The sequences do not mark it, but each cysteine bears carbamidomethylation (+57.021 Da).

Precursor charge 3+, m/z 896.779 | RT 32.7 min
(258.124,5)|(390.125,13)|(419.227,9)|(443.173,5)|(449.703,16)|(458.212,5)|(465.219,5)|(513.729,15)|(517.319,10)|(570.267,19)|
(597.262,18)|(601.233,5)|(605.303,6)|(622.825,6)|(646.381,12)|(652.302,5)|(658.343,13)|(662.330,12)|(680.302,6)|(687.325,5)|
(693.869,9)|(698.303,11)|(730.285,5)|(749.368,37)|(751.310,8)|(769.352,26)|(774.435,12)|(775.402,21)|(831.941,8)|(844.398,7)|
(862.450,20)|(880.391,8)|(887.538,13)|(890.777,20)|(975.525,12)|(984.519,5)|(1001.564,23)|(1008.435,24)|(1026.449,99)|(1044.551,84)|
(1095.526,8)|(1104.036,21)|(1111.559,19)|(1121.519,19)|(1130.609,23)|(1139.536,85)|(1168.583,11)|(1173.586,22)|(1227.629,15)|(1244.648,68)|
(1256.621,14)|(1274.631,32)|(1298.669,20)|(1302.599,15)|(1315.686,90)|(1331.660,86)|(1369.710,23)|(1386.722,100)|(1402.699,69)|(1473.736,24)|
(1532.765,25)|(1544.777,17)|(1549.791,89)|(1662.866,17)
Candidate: (-17.03)-QNQKDTAEQIYAANENLQEKLEK
ID confidence: near certain, 99%
PTMs: cyclisation to pyroglutamate on the N-terminus; Calculated monoisotopic mass: 2687.3039 Da; Explained intensity: 65%; Observed mass: 2687.315 Da; Residues whose order the peaks leave open: Q1-K4, N16-L17, E19-K23
Assignments: IYAA internal (419.23), b8^2 (449.70), b9^2 (513.73), b10^2 (570.27), b5 (597.26), y10^2 (622.83), y5 (646.38), y11^2 (658.34), b6-H2O (680.30), b12^2 (687.33), y12^2 (693.87), b6 (698.30), b7 (769.35), y6 (774.44), y13^2 (775.40), y14^2 (831.94), b15^2 (844.40), b8-H2O (880.39), precursor-H2O^3 (890.78), y8-NH3 (984.52), y8 (1001.56), b9-H2O (1008.44), b9 (1026.45), y19-NH3^2 (1095.53), y19^2 (1104.04), b10-H2O (1121.52), y9 (1130.61), b10 (1139.54), y10-NH3 (1227.63), y10 (1244.65), y11-NH3 (1298.67), b11 (1302.60), y11 (1315.69), y12-NH3 (1369.71), y12 (1386.72), y13-NH3 (1532.77), y13 (1549.79), y14 (1662.87)

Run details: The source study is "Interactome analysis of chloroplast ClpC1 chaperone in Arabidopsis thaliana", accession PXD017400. The sample comes from Arabidopsis thaliana. Conditions of this sample: material: rosette leaf, StrepTactin affinity eluate. Protease for the digest: trypsin. Spectra from Q Exactive.